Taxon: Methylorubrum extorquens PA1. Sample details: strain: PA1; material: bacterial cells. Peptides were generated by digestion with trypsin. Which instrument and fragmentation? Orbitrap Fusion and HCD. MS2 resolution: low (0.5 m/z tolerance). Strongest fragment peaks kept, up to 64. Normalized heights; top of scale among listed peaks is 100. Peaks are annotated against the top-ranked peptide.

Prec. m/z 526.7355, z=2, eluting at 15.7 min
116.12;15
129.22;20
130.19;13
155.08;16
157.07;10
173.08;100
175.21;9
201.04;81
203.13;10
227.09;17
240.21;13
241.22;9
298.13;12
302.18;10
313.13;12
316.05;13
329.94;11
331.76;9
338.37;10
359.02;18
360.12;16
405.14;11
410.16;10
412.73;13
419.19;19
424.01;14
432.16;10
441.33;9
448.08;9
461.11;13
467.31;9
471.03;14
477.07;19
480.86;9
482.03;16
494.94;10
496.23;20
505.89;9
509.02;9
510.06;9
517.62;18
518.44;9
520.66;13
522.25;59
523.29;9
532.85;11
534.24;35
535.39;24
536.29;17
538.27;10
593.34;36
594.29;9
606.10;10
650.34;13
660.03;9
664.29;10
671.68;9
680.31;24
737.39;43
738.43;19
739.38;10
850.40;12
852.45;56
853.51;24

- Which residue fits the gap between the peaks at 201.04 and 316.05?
  The residue mass of aspartate (D) is 115.03, which matches the gap of 115.01.

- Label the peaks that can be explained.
  m/z 116.12: y1
m/z 203.13: y2
m/z 522.25: y4
m/z 593.34: y5
m/z 680.31: y6
m/z 737.39: y7
m/z 852.45: y8
m/z 201.04: b2
m/z 316.05: b3
m/z 850.40: b8
m/z 298.13: b3-H2O
m/z 173.08: a2
m/z 523.29: y4 iso1
m/z 594.29: y5 iso1
m/z 738.43: y7 iso1
m/z 853.51: y8 iso1

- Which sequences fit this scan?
    AEDGSAYRSP	very strong

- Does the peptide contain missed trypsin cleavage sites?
  1 skipped, after R8.

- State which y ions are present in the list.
  y1, y2, y4, y5, y6, y7 and y8.

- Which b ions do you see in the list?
  b2, b3 and b8.

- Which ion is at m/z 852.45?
  At m/z 852.45: y8, corresponding to the last 8 residues (DGSAYRSP), charge 1+.